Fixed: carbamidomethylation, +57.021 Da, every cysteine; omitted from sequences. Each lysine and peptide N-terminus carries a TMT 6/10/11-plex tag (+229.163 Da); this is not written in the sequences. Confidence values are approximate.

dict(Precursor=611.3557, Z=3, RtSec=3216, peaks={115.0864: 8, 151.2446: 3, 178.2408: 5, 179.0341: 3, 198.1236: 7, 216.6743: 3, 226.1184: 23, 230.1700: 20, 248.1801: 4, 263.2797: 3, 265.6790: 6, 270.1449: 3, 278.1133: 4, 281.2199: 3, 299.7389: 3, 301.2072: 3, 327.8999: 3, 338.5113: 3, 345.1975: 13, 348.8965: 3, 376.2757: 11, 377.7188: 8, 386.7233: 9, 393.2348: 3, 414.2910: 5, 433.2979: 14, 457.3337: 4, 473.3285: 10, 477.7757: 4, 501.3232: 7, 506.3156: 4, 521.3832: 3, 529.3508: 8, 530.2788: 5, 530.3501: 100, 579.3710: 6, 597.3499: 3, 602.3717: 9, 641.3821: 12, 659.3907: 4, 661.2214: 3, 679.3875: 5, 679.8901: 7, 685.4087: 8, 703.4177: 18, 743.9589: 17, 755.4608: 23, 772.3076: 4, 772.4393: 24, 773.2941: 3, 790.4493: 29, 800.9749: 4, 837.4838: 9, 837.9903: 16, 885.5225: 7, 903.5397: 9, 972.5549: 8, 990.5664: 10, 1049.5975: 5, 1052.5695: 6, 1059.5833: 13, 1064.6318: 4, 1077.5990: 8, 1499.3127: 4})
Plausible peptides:
* ALSTTSISSPQPGK | confident
Cleavages seen: 12 of 13
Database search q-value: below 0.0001
Precursor neutral mass: 1831.045 Da
Fragment assignments: 530.3501: y3, 790.4493: b6, 772.4393: b6-18, 755.4608: y5, 226.1184: internal PQ, 230.1700: tag ion, 703.4177: b5, 433.2979: y2, 1059.5833: b9-18, 641.3821: y4-17, 376.2757: y1, 990.5664: b8, 473.3285: a3, 903.5397: b7, 602.3717: b4, 972.5549: b8-18, 1077.5990: b9, 685.4087: b5-18, 198.1236: internal PQ-28, 885.5225: b7-18, 501.3232: b3, 265.6790: y3(2+), 1049.5975: a9, 414.2910: b2, 301.2072: b1

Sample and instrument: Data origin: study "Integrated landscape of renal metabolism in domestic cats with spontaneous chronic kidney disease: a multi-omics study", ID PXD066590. Sample source (organism): Felis catus. The peptides come from proteins digested with trypsin. The mass spectrometer used for acquisition was Orbitrap Fusion Lumos.